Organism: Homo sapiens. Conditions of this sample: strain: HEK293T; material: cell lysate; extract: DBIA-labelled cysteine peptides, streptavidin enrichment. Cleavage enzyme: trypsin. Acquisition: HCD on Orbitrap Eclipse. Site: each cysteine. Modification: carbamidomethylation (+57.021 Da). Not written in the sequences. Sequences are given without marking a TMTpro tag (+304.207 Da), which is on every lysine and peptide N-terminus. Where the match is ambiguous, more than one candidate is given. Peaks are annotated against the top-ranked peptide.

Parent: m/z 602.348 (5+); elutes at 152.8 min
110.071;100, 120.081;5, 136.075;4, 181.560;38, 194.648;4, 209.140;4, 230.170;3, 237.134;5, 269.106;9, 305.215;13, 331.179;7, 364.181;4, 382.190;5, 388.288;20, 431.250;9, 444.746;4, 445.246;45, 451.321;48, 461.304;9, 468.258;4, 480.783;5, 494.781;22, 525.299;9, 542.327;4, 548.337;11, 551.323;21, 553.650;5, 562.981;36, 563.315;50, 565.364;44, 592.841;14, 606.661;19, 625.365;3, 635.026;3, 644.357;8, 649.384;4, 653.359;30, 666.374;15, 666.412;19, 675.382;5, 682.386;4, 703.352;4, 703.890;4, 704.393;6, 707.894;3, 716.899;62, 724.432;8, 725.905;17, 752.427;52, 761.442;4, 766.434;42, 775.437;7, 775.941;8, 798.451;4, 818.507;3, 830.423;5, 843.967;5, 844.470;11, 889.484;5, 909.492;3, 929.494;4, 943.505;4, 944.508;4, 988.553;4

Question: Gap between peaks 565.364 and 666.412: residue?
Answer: Subtraction gives 101.048, which matches the residue mass of threonine (T) (101.048).

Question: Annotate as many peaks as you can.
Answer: 451.32 is y1 | 565.36 is y2 | 666.41 is y3 | 525.30 is b2 | 653.36 is b3 | 752.43 is b4 | 889.48 is b5 | 445.25 is b5^2 | 988.55 is b6 | 494.78 is b6^2 | 551.32 is b7^2 | 675.38 is b9^2 | 725.91 is b10^2 | 775.44 is b11^2 | 843.97 is b12^2 | 562.98 is b12^3 | 909.49 is b13^2 | 606.66 is b13^3 | 644.36 is b14^3 | 548.34 is y2-17 | 649.38 is y3-17 | 818.51 is y5-18 | 592.84 is b8-18^2 | 666.37 is b9-18^2 | 716.90 is b10-18^2 | 766.43 is b11-18^2 | 625.37 is a3 | 724.43 is a4 | 209.14 is internal-VH-28 | 237.13 is internal-VH | 269.11 is internal-HM | 382.19 is internal-HML | 110.07 is imm. H | 120.08 is imm. F | 136.08 is imm. Y | 305.22 is whole tag | 563.32 is b12^3 iso1 | 775.94 is b11^2 iso1 | 844.47 is b12^2 iso1

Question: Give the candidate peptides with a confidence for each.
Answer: GYQVHVLTFTVHMLLQGLTNK
Reliability: confident
Alternative assignments: none

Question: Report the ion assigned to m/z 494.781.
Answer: The ion at m/z 494.781 is b6^2, corresponding to the first 6 residues (GYQVHV), charge 2+.

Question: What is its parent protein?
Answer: Small subunit processome component 20 homolog (UTP20, O75691), residues 1895 to 1915.